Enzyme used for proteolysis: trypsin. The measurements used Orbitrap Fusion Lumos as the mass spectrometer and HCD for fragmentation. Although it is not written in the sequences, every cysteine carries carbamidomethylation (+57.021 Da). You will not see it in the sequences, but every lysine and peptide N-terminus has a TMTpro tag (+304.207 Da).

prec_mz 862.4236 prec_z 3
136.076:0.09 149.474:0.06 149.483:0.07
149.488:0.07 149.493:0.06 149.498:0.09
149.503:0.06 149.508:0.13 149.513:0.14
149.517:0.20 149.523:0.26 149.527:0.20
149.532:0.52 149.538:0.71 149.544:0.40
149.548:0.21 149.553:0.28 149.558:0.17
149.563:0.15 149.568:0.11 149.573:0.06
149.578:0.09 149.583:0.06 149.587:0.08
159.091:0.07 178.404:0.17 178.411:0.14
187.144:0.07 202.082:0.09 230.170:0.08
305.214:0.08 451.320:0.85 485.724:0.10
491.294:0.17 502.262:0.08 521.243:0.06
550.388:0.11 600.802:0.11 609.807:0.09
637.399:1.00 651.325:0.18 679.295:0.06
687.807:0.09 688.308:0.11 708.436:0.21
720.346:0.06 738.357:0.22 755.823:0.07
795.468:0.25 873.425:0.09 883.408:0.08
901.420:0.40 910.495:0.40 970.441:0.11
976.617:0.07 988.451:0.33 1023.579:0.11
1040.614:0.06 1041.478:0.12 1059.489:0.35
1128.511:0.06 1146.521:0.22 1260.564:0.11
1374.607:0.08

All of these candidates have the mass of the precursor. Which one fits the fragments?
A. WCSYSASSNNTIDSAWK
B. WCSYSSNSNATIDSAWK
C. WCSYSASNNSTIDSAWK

C

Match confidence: 99%
Fragment annotation: y1 (451.320); y2 (637.399); y3 (708.436); y4 (795.468); y5 (910.495); y6 (1023.579); b1 (491.294); b2 (651.325); b3 (738.357); b4 (901.420); b5 (988.451); b6 (1059.489); b7 (1146.521); b8 (1260.564); b9 (1374.607); b3-H2O (720.346); b4-H2O (883.408); b5-H2O (970.441); b6-H2O (1041.478); b7-H2O (1128.511); a4 (873.425); int(SN) (202.082); immonium Y (136.076); immonium W (159.091); intact tag (305.214)